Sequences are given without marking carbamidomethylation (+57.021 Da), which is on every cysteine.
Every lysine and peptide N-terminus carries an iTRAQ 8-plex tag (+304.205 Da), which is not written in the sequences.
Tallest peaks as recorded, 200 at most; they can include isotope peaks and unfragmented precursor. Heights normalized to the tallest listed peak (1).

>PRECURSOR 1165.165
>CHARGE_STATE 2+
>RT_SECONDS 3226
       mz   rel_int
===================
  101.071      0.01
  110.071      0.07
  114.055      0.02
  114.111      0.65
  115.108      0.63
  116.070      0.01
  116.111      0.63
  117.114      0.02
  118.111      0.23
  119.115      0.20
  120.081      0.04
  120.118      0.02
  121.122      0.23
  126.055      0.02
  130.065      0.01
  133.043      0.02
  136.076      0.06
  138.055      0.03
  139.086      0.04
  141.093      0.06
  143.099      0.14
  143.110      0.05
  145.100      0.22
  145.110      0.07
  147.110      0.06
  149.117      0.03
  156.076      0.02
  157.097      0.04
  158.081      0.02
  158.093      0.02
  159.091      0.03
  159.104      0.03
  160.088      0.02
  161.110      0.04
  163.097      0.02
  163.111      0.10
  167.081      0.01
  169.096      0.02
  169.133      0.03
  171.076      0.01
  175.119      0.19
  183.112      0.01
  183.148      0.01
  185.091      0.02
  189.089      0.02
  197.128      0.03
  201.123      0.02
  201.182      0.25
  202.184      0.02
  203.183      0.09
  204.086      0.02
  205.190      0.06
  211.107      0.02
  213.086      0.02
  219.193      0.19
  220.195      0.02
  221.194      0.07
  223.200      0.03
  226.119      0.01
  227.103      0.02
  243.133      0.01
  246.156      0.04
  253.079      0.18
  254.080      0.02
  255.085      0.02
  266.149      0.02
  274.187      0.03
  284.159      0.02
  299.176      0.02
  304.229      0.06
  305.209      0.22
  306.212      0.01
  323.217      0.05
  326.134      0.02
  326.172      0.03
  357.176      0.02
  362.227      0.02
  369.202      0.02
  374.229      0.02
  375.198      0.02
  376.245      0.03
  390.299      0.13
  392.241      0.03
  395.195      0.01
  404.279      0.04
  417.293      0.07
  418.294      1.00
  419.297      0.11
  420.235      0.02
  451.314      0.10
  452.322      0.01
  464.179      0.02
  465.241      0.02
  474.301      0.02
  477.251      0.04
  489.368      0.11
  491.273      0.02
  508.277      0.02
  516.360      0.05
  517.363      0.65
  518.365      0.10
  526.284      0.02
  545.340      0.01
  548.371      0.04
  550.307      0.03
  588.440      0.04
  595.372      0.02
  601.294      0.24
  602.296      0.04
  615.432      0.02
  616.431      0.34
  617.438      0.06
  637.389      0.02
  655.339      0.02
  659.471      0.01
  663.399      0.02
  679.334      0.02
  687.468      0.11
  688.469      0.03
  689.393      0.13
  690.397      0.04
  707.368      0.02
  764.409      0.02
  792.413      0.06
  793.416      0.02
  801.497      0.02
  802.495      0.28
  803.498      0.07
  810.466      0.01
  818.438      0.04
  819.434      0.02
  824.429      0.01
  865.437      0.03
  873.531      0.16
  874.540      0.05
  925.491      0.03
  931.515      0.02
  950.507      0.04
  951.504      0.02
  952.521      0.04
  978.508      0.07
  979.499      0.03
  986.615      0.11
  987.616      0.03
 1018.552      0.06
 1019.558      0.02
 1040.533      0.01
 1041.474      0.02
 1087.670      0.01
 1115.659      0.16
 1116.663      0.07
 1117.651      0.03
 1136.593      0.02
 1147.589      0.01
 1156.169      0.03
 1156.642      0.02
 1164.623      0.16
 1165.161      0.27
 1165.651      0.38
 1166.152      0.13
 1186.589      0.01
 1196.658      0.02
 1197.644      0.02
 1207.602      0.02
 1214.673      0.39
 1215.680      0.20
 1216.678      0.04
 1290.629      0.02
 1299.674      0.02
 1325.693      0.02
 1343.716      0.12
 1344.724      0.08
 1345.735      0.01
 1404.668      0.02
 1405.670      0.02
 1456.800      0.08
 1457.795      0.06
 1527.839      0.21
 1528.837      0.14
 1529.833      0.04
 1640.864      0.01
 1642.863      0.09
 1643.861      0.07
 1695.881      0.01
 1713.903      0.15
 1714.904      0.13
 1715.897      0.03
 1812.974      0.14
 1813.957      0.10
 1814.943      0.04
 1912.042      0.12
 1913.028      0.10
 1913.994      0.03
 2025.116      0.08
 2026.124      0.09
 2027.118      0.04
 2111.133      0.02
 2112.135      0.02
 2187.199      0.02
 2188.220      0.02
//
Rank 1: LVVADALEPVSIESGATVVR - 99%
Molecular formula: C96[13C]7H177N26[15N]O33
Matched intensity: 63%
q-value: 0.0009
Source protein: Putative cAMP-dependent protein kinase type I regulatory subunit isoform X2 (C7M84_011739, A0A423T0U4)
Species: Penaeus vannamei
Ions assigned: tag reporter (114.111); tag reporter (115.108); tag reporter (116.111); tag reporter (117.114); tag reporter (118.111); tag reporter (119.115); tag reporter (120.118); tag reporter (121.122); y1-NH3+ (158.093); int. PV-CO (169.133); y1+ (175.119); int. SI-H2O (183.112); int. PV (197.128); int. SI (201.123); int. EP (227.103); int. LE (243.133); int. PVS-H2O (266.149); y2+ (274.187); int. PVS (284.159); int. EPV (326.172); int. VADA (357.176); a1+ (390.299); b1+ (418.294); b1+ isotope (419.297); y4+ (474.301); a2+ (489.368); b2+ (517.363); b2+ isotope (518.365); int. PVSIE (526.284); y5+ (545.340); y11-H2O++ (550.307); a3+ (588.440); b3+ (616.431); b3+ isotope (617.438); a4+ (659.471); b4+ (687.468); b4+ isotope (688.469); y7+ (689.393); y7+ isotope (690.397); b5+ (802.495); b5+ isotope (803.498); y8+ (818.438); y8+ isotope (819.434); b6+ (873.531); b6+ isotope (874.540); y9+ (931.515); b7+ (986.615); b7+ isotope (987.616); y10+ (1018.552); y10+ isotope (1019.558); a8+ (1087.670); b8+ (1115.659); b8+ isotope (1116.663); precursor-H2O++ (1156.169); precursor-NH3++ (1156.642); precursor++ (1165.161); y12-H2O+ (1196.658); y12-NH3+ (1197.644); y12+ (1214.673); y12+ isotope (1215.680); y12+ 2nd isotope (1216.678); y13-H2O+ (1325.693); y13+ (1343.716); y13+ isotope (1344.724); y13+ 2nd isotope (1345.735); y14+ (1456.800); y14+ isotope (1457.795); y15+ (1527.839); y15+ isotope (1528.837); y15+ 2nd isotope (1529.833); y16+ (1642.863); y16+ isotope (1643.861); y17-H2O+ (1695.881); y17+ (1713.903); y17+ isotope (1714.904); y17+ 2nd isotope (1715.897); y18+ (1812.974); y19+ (1912.042)
Looks chimeric with: SGTIFDNFLISNDPEEAR, 2+, precursor 1165.09. Ions: y2+ (246.156); y3+ (375.198); y5+ (601.294); b4+ (663.399); b5+ (810.466); b6+ (925.491); y11+ (1290.629); y12+ (1404.668)

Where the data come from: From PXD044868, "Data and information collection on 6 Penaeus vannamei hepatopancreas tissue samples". Organism of origin: Penaeus vannamei. Sample conditions: material: hepatopancreas; treatment: white spot syndrome virus infection; time: 12 h post infection. Proteins were proteolysed with trypsin. Measured on Q Exactive HF.